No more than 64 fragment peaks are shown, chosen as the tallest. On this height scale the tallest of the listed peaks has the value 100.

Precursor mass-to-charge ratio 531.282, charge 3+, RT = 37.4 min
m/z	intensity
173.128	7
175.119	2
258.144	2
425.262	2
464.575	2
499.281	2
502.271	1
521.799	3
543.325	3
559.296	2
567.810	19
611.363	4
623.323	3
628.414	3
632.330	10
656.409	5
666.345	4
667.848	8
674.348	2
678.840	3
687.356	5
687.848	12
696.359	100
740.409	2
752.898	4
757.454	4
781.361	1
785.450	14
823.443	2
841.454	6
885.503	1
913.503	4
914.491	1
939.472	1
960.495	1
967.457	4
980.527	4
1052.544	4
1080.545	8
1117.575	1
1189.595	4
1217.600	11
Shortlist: {"SLGAEHRTESVIHR": 0.99}
Mods: none
Explained intensity: 70%
Bond coverage: 11 of 13
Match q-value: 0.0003
Protein's organism: Mus musculus
Specificity: one end was not made by the enzyme
Identified fragments:
ion	m/z
y_1	175.119
y_3	425.262
y_5	611.363
y_6	740.409
y_7	841.454
y_8++	499.281
y_9++	567.810
y_10++	632.330
y_11++	667.848
y_12++	696.359
y_12+++	464.575
y_13++	752.898
y_13+++	502.271
b_3	258.144
y_7-H2O	823.443
y_8-NH3	980.527
y_9-NH3++	559.296
y_10-H2O++	623.323
y_12-H2O++	687.356
y_12-NH3++	687.848
a_2	173.128

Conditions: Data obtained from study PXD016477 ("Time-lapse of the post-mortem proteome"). The origin of the sample is Mus musculus. This study follows the proteome of the mouse mandible (dentary) through post-mortem time to see which cellular pathways persist or change after death. Dentaries from adult male mice kept at 21 °C after death were collected at 1, 3, 6, 24, 96, 168 and 720 h post-mortem, with three or four dentaries per time point, and compared by label-free spectral counting. Sample details: strain: CBB6F1; material: mandible (dentary); genotype: wild type; treatment: post-mortem at 21 °C; time: 24 h post-mortem. Cleavage enzyme: trypsin. Spectrometer: Q Exactive.